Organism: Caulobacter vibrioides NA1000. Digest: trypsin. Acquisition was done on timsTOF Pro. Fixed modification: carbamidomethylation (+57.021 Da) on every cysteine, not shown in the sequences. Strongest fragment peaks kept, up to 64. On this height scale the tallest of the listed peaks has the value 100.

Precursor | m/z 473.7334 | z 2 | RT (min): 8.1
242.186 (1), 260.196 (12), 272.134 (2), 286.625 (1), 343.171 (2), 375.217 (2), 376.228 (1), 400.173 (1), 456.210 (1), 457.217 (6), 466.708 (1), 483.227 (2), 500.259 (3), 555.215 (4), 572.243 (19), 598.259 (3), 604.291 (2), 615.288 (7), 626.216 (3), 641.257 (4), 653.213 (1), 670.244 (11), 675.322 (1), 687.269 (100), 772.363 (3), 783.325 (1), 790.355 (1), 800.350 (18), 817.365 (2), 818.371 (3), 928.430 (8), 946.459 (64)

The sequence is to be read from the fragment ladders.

Precursor (2+) at m/z 473.7334: neutral mass 945.452 Da.

From a start of water plus a proton (19.018), the y ions read from the C-terminal end:
y2 260.196: +241.178 = a gap that could be K + L/I
y3 375.217: +115.021 = D
y5 604.291: +229.074 = a gap that could be D + N
y6 675.322: +71.031 = A
y7 790.355: +115.033 = D
Remainder from the last y ion to MH+: 156.10 = R

b ladder, starting at 1.007 for a proton, read from the N-terminus:
b2 272.134: +271.127 = a gap that could be D + R
b3 343.171: +71.037 = A
b4 457.217: +114.046 = N
b5 572.243: +115.026 = D
b6 687.269: +115.026 = D
b7 800.350: +113.081 = L/I
Mass difference, last b ion to MH+ minus H2O: 128.10 = K

The matched sequence, RDANDDLK, has a theoretical mass of 945.452 Da. Telling L from I takes more than these masses.

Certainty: 0.99
Assignments:
y2	260.196
y3	375.217
y5	604.291
y6	675.322
y7	790.355
b2	272.134
b3	343.171
b4	457.217
b5	572.243
b5(2+)	286.625
b6	687.269
b7	800.350
y2-H2O	242.186
b5-NH3	555.215
b6-NH3	670.244
b7-NH3	783.325
parent	946.459